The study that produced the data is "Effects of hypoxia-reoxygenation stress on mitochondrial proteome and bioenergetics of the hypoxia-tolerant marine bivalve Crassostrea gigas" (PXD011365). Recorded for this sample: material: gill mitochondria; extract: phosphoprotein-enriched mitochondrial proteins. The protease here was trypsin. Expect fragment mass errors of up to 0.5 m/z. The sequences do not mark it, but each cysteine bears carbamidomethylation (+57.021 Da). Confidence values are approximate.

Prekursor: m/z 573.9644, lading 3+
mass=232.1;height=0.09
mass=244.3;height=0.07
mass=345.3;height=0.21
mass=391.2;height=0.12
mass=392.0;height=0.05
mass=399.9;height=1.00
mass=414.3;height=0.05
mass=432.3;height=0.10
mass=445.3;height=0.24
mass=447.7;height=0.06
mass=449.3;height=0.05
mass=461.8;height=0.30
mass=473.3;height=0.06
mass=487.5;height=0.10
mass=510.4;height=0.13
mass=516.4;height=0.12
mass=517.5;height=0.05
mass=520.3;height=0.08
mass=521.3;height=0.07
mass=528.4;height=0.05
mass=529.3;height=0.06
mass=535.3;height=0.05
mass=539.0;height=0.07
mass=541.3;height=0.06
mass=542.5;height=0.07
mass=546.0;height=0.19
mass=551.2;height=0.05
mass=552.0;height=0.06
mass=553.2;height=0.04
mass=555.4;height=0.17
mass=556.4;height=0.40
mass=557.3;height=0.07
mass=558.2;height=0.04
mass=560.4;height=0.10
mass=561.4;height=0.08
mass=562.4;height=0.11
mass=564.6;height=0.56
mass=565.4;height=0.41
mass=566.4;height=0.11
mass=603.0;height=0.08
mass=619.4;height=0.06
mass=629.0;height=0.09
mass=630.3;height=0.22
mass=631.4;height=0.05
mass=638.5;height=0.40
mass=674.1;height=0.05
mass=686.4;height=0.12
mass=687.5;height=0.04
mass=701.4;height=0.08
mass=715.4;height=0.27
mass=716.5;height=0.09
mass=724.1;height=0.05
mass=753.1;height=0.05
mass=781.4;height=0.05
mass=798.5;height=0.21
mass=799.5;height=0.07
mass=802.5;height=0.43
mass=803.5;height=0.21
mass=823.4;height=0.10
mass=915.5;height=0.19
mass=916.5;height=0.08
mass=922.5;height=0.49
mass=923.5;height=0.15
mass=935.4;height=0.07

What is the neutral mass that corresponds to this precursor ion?
1718.871 Da, i.e. (m/z − 1.00728) × 3.

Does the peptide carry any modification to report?
No, none.

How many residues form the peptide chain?
It contains 17 residues.

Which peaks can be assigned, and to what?
399.9 y8 2+; 922.5 b9; 638.5 b13 2+; 461.8 b9 2+; 445.3 y4; 630.3 y6; 798.5 y8; 546.0 b11 2+; 923.5 b9 13C; 510.4 b10 2+; 516.4 y5; 823.4 b8; 603.0 b12 2+; 520.3 b5; 701.4 y7; 799.5 y8 13C; 724.1 b15 2+; 781.4 y8-NH3; 631.4 y6 13C; 449.3 y9 2+; 517.5 y5 13C

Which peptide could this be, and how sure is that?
{"SVVHPSTDVPANAGNVR": 0.99}

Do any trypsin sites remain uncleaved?
Count: 0.

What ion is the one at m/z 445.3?
The peak at m/z 445.3 comes from y4, that is, the last 4 residues (GNVR), charge 1+.

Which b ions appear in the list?
b5, b8, b9, b10, b11, b12, b13 and b15.